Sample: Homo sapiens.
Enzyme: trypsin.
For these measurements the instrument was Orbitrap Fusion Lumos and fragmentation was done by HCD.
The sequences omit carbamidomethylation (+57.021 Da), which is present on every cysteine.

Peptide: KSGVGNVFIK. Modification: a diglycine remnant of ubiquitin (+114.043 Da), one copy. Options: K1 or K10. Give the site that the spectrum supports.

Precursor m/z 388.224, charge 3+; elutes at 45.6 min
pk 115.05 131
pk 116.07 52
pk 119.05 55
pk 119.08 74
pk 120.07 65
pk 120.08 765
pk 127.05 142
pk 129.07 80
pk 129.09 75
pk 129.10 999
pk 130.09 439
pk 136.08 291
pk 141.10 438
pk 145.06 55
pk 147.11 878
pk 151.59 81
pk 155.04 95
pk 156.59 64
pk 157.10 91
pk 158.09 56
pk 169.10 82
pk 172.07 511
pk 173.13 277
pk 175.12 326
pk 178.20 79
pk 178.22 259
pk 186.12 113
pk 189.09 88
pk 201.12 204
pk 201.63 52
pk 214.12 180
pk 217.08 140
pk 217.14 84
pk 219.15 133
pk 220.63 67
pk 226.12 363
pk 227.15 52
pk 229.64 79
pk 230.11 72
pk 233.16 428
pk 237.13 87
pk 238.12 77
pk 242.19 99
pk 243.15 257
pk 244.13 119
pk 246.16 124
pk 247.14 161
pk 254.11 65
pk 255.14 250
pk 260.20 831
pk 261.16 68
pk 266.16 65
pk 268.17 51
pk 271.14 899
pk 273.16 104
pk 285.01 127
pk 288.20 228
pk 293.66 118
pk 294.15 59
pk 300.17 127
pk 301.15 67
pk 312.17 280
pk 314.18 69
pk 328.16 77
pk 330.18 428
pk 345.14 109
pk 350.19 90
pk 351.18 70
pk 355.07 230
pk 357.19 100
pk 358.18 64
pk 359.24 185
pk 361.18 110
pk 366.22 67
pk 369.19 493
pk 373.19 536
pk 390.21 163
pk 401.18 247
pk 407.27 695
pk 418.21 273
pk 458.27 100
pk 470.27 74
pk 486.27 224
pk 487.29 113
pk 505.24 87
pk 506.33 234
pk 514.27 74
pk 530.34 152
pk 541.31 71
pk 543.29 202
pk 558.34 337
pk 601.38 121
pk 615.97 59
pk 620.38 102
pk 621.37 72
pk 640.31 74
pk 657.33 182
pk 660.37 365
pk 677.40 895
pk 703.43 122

K1 carries the modification: K[GG]SGVGNVFIK. The site that agrees with y(1) at 147.11, y(2) at 260.20 and y(6) at 677.40 is K1 and not K10.

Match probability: 99%
Labelled peaks: 120.08: immonium F | 129.10: y(1)-H2O | 130.09: y(1)-NH3 | 147.11: y(1) | 156.59: b(2)-H2O++ | 214.12: internal GVG | 226.12: internal SGV-H2O | 242.19: y(2)-H2O | 244.13: internal SGV | 260.20: y(2) | 271.14: internal VGN | 301.15: internal SGVG | 312.17: b(2)-H2O | 328.16: internal GVGN | 330.18: b(2) | 361.18: internal NVF | 369.19: b(3)-H2O | 407.27: y(3) | 418.21: internal GNVF | 458.27: a(4) | 486.27: b(4) | 506.33: y(4) | 543.29: b(5) | 620.38: y(5) | 640.31: b(6)-NH3 | 657.33: b(6) | 660.37: y(6)-NH3 | 677.40: y(6)